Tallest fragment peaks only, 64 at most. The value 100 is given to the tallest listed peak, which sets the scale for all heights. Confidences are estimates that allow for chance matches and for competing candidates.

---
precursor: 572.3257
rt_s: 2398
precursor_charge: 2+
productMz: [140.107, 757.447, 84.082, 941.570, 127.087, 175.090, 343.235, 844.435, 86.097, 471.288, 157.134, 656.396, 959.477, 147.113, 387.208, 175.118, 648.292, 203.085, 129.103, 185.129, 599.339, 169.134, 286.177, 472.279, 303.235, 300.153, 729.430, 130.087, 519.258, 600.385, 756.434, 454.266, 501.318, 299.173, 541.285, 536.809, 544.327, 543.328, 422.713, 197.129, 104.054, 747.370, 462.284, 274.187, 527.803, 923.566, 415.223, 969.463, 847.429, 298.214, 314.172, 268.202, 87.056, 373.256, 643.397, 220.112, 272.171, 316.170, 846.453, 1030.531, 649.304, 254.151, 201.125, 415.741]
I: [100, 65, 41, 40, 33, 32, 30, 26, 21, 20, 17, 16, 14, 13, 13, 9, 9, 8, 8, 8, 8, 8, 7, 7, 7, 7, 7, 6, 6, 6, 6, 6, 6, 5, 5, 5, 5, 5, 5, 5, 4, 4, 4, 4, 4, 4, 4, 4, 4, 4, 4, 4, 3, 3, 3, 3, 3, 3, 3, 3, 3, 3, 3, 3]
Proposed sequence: AMK[+56.0262]TK[+56.0262]EPVK
Reliability: good
Alternative assignments: -
Mods: propionylation on K3 and propionylation on K5; Calculated mass: 1142.6369 Da; Mass error: -0.1 ppm; Explained intensity: 46%; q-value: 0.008; Organism: Homo sapiens; Order not fixed by the main ion series: P7-V8
Explained peaks: 757.447 y6+, 84.082 K-NH3 immonium, 941.570 y7+, 175.090 a2+, 343.235 y3+, 471.288 y7++, 656.396 y5+, 147.113 y1+, 387.208 b3+, 203.085 b2+, 129.103 y1-H2O+, 599.339 internal K[+56.0262]TK[+56.0262]E, 472.279 y4+, 130.087 y1-NH3+, 454.266 y4-H2O+, 536.809 y8++, 104.054 M immonium, 462.284 y7-H2O++, 527.803 y8-H2O++, 923.566 y7-H2O+, 415.223 internal TK[+56.0262]E

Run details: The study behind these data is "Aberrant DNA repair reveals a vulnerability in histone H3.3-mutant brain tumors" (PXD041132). The origin of the sample is Homo sapiens. Sample conditions: strain: U2OS; material: cells (histone gel bands from total extract). Proteolysis: trypsin. For these measurements the instrument was Q Exactive HF and fragmentation was done by HCD.